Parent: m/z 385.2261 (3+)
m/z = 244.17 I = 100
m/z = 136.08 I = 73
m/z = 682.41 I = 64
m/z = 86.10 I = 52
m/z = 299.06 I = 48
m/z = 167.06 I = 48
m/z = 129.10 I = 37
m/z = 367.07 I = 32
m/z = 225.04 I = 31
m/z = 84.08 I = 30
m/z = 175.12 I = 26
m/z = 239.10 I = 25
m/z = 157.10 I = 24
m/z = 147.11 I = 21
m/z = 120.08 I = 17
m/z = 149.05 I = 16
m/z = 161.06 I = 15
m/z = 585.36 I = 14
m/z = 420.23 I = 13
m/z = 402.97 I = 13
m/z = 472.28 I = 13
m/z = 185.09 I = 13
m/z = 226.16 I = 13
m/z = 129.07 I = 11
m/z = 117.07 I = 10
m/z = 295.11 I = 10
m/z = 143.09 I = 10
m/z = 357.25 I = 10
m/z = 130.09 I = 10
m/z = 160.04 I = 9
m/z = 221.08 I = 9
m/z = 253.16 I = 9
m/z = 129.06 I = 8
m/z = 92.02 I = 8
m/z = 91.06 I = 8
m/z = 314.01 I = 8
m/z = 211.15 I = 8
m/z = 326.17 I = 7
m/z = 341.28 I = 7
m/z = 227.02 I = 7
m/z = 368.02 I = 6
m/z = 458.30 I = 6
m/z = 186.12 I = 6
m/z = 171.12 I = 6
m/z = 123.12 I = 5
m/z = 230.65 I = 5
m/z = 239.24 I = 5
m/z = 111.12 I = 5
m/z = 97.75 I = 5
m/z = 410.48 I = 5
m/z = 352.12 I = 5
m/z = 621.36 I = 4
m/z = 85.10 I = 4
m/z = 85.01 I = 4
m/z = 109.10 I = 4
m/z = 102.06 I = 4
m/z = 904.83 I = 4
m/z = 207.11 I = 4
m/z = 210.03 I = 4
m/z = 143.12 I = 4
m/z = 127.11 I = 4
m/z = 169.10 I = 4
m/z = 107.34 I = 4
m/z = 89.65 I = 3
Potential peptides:
- GKYAIYTIPK [99%]
Molecular formula: C56H88N12O14
Error: +1.9 ppm
Backbone bonds with an ion: 7 of 9
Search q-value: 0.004
Explained peaks: 147.11 (y1+), 244.17 (y2+), 357.25 (y3+), 458.30 (y4+), 621.36 (y5+), 186.12 (b2+), 420.23 (b4+), 129.10 (y1-H2O+), 130.09 (y1-NH3+), 226.16 (y2-H2O+), 169.10 (b2-NH3+), 84.08 (immonium K-NH3), 86.10 (immonium L/I), 136.08 (immonium Y)

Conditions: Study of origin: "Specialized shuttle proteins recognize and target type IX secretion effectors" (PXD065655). Species sampled: Flavobacterium johnsoniae. The digestion used trypsin. MS/MS acquired on Q Exactive Plus. The software merged each recognised isotope cluster into one peak at charge 1.